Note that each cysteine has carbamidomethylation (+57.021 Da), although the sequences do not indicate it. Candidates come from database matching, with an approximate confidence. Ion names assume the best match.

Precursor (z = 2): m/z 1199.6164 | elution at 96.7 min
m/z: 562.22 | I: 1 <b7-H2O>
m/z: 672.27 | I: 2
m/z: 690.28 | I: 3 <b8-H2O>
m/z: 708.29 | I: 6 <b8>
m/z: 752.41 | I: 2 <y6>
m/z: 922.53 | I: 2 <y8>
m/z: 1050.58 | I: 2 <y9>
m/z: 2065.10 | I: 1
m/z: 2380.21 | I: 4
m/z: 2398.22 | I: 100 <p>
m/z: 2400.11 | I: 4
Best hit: GGGYGSTQPTMVVLQGLSEYLIK
P(correct): 0.60
Precursor neutral mass: 2397.218 Da

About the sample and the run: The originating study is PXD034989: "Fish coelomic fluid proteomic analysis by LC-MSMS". Digestion protease: trypsin. Source instrument: timsTOF Pro.